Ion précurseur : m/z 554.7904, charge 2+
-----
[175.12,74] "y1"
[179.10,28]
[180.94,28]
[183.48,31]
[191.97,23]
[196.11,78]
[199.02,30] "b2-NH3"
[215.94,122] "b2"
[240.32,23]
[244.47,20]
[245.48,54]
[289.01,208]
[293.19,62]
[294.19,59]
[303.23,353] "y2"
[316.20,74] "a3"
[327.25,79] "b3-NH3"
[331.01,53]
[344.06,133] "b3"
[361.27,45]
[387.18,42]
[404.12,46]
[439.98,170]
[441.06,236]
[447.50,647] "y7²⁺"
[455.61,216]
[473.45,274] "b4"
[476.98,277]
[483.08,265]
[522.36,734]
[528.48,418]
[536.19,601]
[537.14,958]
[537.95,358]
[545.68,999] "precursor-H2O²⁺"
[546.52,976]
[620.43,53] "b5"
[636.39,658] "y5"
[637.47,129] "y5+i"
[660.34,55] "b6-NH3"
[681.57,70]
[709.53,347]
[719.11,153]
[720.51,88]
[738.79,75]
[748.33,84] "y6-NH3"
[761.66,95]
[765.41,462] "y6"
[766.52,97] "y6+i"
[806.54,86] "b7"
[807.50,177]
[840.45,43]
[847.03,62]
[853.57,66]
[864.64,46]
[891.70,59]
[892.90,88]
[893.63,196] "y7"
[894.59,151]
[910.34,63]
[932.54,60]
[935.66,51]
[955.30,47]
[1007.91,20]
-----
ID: SQKEFGEKR (confidence 0.99)
Modifications: none | Molecular formula: C47H77N15O16 | Calculated monoisotopic mass: 1107.5673 Da | Precursor mass error: -0.9 ppm | Share of listed intensity explained: 37% | Bond coverage: 6 of 8 | Source protein: Zinc finger protein with KRAB and SCAN domains 1 (ZKSCAN1, P17029) | Protein's organism: Homo sapiens

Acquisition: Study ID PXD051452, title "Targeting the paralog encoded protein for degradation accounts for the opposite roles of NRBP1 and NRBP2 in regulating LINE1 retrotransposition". The analysed material came from Homo sapiens. Recorded for this sample: strain: MCF-7; material: cells; extract: immunoprecipitate, in-gel trypsin digest. Digestion protease: trypsin. Fragment m/z values are accurate only to about 0.5.